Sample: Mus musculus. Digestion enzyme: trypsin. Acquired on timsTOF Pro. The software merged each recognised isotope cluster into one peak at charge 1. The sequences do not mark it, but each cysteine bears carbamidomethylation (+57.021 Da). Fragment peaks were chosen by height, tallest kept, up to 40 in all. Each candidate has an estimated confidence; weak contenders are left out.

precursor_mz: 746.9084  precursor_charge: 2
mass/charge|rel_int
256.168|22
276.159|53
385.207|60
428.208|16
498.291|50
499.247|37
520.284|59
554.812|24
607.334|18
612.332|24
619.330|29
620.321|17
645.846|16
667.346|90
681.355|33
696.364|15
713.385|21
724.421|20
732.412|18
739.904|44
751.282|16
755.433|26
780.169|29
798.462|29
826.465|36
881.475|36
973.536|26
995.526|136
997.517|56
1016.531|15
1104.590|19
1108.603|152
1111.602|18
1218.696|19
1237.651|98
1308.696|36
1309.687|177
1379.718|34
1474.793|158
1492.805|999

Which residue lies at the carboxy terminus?
Lysine, written K.

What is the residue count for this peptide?
Residues: 12.

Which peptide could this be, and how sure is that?
LAAELNK(hib)FMLEK
P(correct): 90%
Close rivals: nothing close

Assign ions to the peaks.
276.159: y2; 520.284: y4; 667.346: y5; 881.475: y6; 995.526: y7; 1108.603: y8; 554.812: y8++; 1237.651: y9; 619.330: y9++; 1308.696: y10; 1379.718: y11; 256.168: b3; 385.207: b4; 498.291: b5; 612.332: b6; 826.465: b7; 973.536: b8; 1104.590: b9; 645.846: y10-H2O++; 681.355: y11-H2O++; 1492.805: precursor